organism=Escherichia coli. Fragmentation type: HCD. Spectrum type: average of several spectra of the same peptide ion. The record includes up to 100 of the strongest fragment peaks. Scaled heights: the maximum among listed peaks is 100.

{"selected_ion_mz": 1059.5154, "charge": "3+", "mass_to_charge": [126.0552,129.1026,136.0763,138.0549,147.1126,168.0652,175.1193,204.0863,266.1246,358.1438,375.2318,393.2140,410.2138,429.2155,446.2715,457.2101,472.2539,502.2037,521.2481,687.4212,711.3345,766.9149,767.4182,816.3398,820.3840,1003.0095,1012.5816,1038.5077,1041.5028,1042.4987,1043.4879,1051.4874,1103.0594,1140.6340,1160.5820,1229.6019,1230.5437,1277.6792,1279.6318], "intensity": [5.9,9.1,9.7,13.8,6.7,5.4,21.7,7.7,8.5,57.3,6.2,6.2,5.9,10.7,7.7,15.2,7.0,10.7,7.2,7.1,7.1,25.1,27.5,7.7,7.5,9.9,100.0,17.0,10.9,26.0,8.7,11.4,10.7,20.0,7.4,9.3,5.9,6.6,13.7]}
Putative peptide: Q(-17.03)VM(+15.99)VYTHDSIGLGEDGPTHQPVEQIASLR (probable, 90%)
Calculated monoisotopic mass: 3175.5244 Da
Order not fixed by the main ion series: Q1-M3, Y5-G11, L12-D15, G16-T18, P21-E23, Q24-I25, S27-L28
Peak labels:
175.1193  y1
375.2318  y3
446.2715  y4
687.4212  y6
1012.5816  y9
1140.6340  y10
1277.6792  y11
766.9149  y14++
358.1438  b3
457.2101  b4
1230.5437  b11
393.2140  b4-CH4SO
1279.6318  b12-CH4SO
429.2155  a4
266.1246  internal HQ
136.0763  imm(Y)
767.4182  y14++ iso1